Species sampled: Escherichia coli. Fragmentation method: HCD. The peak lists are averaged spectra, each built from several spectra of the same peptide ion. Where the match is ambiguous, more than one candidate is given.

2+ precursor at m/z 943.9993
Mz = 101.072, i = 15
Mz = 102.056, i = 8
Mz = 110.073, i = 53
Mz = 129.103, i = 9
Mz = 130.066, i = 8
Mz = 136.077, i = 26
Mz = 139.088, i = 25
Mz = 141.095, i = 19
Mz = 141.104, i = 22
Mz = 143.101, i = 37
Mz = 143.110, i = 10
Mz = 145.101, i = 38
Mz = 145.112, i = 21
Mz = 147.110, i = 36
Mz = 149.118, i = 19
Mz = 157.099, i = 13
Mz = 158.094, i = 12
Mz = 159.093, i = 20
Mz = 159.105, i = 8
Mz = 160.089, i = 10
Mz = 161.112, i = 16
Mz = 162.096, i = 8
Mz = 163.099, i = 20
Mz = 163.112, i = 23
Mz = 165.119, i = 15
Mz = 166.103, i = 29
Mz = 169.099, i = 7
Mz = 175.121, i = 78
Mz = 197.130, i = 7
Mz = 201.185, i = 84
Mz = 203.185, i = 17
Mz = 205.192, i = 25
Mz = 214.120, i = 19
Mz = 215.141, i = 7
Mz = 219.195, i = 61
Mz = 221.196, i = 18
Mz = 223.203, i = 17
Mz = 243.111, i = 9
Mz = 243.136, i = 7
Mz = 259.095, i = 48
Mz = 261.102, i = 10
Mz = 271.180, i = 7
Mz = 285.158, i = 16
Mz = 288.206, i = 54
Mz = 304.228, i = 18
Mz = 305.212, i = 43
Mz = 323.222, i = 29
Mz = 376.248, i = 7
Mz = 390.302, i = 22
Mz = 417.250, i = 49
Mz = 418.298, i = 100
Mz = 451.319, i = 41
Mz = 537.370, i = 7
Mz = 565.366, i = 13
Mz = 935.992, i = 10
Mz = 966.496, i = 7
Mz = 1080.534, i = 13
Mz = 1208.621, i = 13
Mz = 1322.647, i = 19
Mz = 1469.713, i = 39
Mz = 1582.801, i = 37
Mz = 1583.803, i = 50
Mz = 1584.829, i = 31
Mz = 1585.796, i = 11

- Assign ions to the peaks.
  101.072 [immonium Q] | 102.056 [immonium E] | 158.094 [y1-17] | 175.121 [y1] | 271.180 [y2-17] | 288.206 [y2] | 305.212 [cleaved tag] | 390.302 [a1] | 417.250 [y3] | 418.298 [b1] | 537.370 [a2] | 565.366 [b2] | 966.496 [y8] | 1080.534 [y9] | 1322.647 [y11] | 1469.713 [y12] | 1582.801 [b11-17] | 1583.803 [b11-17 M+1] | 1584.829 [b11-17 M+2]

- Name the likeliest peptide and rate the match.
  #1 (+304.21)-LFNQNSSLFDEIR [99%]

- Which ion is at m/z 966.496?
  m/z 966.496 is y8: the last 8 residues (SSLFDEIR), charge 1+.

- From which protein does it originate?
  Thymidine kinase (tdk, P23331), residues 61 to 73.

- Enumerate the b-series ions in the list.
  b1 and b2.

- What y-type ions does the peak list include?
  y1, y2, y3, y8, y9, y11 and y12.